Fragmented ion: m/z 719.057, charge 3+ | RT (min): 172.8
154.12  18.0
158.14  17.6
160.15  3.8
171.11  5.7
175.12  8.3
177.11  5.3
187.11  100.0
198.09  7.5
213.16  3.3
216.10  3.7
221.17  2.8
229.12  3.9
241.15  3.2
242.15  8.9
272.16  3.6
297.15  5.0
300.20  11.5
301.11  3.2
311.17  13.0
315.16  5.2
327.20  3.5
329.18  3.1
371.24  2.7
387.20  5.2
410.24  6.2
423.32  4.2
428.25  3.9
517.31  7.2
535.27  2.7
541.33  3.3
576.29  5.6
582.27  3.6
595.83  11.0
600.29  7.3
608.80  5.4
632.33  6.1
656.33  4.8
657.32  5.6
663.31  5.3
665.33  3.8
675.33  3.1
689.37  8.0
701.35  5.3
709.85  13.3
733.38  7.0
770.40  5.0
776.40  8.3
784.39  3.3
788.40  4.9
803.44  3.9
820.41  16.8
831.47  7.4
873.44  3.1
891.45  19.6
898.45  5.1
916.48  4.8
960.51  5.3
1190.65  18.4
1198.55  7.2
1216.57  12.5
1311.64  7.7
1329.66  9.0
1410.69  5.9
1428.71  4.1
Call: VATTSGTGLQNGELVLQSVLPA
Confidence: fairly confident, 90%
Calculated mass: 2154.1532 Da
Explained intensity: 46%
Bonds covered: 10 of 21
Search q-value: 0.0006
Source protein: Uridine diphosphate glucose pyrophosphatase NUDT14 (CHLRE_11g467524v5, A0A2K3D761)
Residues: 243-264
Order taken from the database: V1-A2, T4-G8, N11-E13, L16-V19, P21-A22
Fragment ions: 187.11 is y2 +PA, 300.20 is y3 +L, 171.11 is b2 +VA, 272.16 is b3 +T, 675.33 is b8, 788.40 is b9 +L, 916.48 is b10 +Q, 1216.57 is b13 +NGE, 1329.66 is b14 +L, 1428.71 is b15 +V, 600.29 is b7-H2O, 657.32 is b8-H2O, 770.40 is b9-H2O, 898.45 is b10-H2O, 1198.55 is b13-H2O, 1311.64 is b14-H2O, 198.09 is int GTG-H2O, 216.10 is int GTG, 297.15 is int QSV-H2O, 301.11 is int NGE, 311.17 is int LQS-H2O, 315.16 is int QSV, 329.18 is int LQS, 428.25 is int VLQS

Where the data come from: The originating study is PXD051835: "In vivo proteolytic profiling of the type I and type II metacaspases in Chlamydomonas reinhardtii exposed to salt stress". The sample under study is from Chlamydomonas reinhardtii. Digestion protease: trypsin. The experiment used Q Exactive HF as its mass spectrometer.